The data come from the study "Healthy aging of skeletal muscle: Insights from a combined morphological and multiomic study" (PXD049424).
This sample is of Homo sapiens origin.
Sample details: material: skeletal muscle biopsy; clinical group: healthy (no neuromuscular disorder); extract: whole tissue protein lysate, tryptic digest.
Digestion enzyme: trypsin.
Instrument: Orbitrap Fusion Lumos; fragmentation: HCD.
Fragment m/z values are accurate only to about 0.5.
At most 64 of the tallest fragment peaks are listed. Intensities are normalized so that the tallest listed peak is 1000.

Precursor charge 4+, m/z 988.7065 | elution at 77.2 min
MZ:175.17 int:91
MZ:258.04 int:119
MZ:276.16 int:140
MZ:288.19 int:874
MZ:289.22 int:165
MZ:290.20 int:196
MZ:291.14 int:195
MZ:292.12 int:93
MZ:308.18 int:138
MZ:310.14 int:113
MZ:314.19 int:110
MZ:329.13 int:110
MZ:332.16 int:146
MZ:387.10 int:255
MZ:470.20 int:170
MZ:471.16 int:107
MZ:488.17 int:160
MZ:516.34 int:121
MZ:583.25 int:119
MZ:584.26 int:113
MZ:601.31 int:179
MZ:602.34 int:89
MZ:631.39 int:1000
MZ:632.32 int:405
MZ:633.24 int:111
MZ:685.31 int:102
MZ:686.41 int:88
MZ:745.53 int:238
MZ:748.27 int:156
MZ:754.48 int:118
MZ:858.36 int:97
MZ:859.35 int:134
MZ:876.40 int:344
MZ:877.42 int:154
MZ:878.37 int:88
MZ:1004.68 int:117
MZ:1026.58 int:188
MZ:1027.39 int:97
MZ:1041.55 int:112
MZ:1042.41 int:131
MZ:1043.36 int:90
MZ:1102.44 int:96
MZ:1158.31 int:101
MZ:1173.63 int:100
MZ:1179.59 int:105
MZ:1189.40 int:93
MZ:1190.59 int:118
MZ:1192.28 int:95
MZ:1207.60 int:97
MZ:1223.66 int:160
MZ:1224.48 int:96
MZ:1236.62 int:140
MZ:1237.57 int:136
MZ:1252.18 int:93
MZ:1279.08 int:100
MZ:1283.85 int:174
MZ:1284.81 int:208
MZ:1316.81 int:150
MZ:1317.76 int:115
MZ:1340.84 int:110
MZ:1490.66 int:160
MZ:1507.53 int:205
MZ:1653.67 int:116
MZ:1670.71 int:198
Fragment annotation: 175.17 is y1+ +R | 288.19 is y2+ +I | 516.34 is y4+ +ID | 631.39 is y5+ +D | 1041.55 is y8+ +MKC[Trioxidation] | 1316.81 is y23++ | 258.04 is b2+ +C[Carbamidomethyl]P | 387.10 is b3+ +E | 488.17 is b4+ +T | 601.31 is b5+ +L | 748.27 is b6+ +F | 876.40 is b7+ +Q | 1207.60 is b10+ +PSF | 1223.66 is y10-H2O+ | 1279.08 is y22-H2O++ | 470.20 is b4-H2O+ | 583.25 is b5-H2O+ | 858.36 is b7-H2O+ | 1190.59 is b10-NH3+ | 1179.59 is a10+ | 859.35 is b7-NH3+ or y22+++ | 1158.31 is y20++ or b21-H2O++ | 1189.40 is y31+++ or b10-H2O+ | 1490.66 is b13-H2O+ or y26++ | 602.34 is b5+ 13C | 632.32 is y5+ 13C | 877.42 is b7+ 13C | 1224.48 is y10-H2O+ 13C
Putative peptide: C[Carbamidomethyl]PETLFQPSFIGMESAGIHETTYNSIMKC[Trioxidation]DIDIR - 35%
Precursor neutral mass: 3950.797 Da